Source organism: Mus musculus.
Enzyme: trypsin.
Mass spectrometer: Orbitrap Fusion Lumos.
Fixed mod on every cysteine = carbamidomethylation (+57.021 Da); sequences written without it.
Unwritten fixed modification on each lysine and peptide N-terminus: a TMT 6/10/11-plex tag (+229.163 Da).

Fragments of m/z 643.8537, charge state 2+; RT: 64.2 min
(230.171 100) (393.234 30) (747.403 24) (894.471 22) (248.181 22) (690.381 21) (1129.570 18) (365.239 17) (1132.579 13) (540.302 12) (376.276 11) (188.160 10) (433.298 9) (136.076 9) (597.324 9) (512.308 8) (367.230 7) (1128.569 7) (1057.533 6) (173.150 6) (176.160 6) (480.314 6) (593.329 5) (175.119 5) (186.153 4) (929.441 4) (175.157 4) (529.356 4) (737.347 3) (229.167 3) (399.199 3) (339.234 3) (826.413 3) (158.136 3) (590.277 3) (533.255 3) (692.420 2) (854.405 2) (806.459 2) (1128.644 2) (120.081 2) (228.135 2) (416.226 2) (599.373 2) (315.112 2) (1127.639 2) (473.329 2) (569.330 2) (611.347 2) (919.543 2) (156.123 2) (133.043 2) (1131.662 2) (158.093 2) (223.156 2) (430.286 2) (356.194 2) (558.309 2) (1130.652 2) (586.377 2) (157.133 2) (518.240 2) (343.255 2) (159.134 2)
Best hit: YFGPCGK (0.99)
Elemental formula: C54[13C]8H93N11[15N]2O14S; Calculated mass: 1285.6895 Da; Precursor error: +2.6 ppm; Peptide ends: one end was not made by the enzyme; Order taken from the database: none
Peak assignments:
immonium F: 120.081
immonium C(cam): 133.043
immonium Y: 136.076
cleaved tag: 230.171
int(GPC): 315.112
a1: 365.239
y1: 376.276
b1: 393.234
y2: 433.298
a2: 512.308
b2: 540.302
a3: 569.330
y3: 593.329
b3: 597.324
y4: 690.381
y5: 747.403
a5: 826.413
b5: 854.405
y6: 894.471